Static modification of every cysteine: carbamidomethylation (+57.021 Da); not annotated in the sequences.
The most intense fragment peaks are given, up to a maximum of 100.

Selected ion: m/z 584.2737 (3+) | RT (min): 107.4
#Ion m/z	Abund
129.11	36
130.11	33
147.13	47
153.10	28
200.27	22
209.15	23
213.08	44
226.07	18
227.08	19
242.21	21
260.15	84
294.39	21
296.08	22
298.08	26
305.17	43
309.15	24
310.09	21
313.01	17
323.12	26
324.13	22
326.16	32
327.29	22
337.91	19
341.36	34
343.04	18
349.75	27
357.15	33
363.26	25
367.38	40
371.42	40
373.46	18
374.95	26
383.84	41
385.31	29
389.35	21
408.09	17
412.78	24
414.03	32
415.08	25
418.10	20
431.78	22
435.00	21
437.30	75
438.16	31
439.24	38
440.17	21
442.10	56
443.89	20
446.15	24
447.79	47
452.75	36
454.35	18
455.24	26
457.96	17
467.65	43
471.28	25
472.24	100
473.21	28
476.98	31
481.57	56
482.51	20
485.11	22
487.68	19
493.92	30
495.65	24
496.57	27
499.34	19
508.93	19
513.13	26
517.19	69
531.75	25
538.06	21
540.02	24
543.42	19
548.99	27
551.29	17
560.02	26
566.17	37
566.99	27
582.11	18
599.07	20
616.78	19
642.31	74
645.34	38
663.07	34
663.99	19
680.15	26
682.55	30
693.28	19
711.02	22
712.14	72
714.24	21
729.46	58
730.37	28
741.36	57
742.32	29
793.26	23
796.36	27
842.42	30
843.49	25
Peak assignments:
147.13 → y(1)
260.15 → y(2)
472.24 → y(4)
729.46 → y(6)
842.42 → y(7)
796.36 → b(6)
129.11 → y(1)-H2O
473.21 → y(4) isotope
730.37 → y(6) isotope
Candidate: EQS(+79.97)QENILQEPDLK (confidence 0.95)
Modified residues: phosphorylation on S3 | Mass error: +9.7 ppm | Bonds covered: 6 of 13 | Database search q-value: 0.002 | Protein: ATPase histone chaperone YTA7 (YTA7, P40340) | Residues: 1140-1153 | Species: Saccharomyces cerevisiae | Precursor neutral mass: 1749.799 Da

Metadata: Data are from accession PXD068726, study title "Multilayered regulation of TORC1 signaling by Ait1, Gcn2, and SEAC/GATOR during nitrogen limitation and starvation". Sample species: Saccharomyces cerevisiae. Proteins reduced/alkylated (TCEP, iodoacetamide), digested with LysC then trypsin, C18 desalted, phosphopeptides enriched with Ti(IV)-IMAC (flow-through kept for total protein); label-free LC-MS/MS on Orbitrap Fusion Lumos. The protease here was trypsin. The data come from Orbitrap Fusion Lumos. MS2 resolution: low (0.5 m/z tolerance).